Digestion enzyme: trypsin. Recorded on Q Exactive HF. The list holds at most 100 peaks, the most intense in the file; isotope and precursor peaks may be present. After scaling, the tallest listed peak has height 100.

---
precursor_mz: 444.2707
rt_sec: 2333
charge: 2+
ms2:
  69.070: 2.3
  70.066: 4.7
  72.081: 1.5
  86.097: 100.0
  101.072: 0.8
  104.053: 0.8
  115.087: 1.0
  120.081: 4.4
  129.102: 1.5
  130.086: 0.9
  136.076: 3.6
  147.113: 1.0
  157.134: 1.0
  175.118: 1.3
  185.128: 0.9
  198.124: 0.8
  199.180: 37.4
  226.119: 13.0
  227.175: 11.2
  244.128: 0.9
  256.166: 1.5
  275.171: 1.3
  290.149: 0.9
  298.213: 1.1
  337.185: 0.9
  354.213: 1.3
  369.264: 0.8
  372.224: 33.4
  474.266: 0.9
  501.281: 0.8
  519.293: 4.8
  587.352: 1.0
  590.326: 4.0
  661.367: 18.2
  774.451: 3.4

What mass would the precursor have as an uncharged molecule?
From (m/z − 1.00728) × 2 we get 886.527 Da.

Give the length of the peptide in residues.
A total of 8 residues.

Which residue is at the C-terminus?
Residue: lysine (K).

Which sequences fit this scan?
1) ILAAFPQK, 0.99

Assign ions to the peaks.
86.097 [imm. L/I], 199.180 [a2], 372.224 [y3], 661.367 [y6], 226.119 [PQ internal], 227.175 [b2], 519.293 [y4], 70.066 [imm. P], 120.081 [imm. F], 590.326 [y5], 774.451 [y7], 129.102 [y1-18], 256.166 [LAA internal], 275.171 [y2], 354.213 [y3-18], 298.213 [b3], 147.113 [y1], 157.134 [LA-28 internal], 130.086 [y1-17], 290.149 [AAF internal], 185.128 [LA internal], 198.124 [PQ-28 internal], 501.281 [y4-18], 101.072 [imm. Q]

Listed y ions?
y1, y2, y3, y4, y5, y6 and y7.

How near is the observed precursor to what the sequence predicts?
The expected m/z is 444.2711, making the error -0.9 ppm.

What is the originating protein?
Isocitrate dehydrogenase [NADP] (MLI01_13220, A0A4Y4B897, Microbacterium maritypicum), residues 48 to 55 (other genes whose proteins hold it: 3).